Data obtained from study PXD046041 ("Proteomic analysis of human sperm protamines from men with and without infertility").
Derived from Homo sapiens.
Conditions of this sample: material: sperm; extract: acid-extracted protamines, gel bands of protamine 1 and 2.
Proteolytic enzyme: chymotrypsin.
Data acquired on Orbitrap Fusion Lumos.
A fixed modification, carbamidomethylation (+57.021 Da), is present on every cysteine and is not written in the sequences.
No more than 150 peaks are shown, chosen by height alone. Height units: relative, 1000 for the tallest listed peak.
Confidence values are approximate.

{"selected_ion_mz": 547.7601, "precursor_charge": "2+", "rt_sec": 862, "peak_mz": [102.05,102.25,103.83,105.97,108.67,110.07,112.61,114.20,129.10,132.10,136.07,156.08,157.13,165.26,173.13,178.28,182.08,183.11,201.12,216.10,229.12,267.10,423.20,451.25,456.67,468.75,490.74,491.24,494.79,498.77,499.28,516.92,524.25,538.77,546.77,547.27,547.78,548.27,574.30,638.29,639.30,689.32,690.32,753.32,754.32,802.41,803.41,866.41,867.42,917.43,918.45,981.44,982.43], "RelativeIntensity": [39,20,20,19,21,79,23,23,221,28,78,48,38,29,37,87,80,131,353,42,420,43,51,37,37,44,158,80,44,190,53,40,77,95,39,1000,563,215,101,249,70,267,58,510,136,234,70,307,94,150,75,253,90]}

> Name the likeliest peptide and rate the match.
  LDIDNTRM[+15.9949]T, 99%

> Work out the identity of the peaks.
y1-H2O = 102.05; a2 = 201.12; internal-NT = 216.10; b2 = 229.12; y2 = 267.10; y3 = 423.20; y4 = 524.25; y5 = 638.29; y5 M+1 = 639.30; y6-CH4SO = 689.32; y6-CH4SO M+1 = 690.32; y6 = 753.32; y6 M+1 = 754.32; y7-CH4SO = 802.41; y7-CH4SO M+1 = 803.41; y7 = 866.41; y7 M+1 = 867.42; y8-CH4SO = 917.43; y8 = 981.44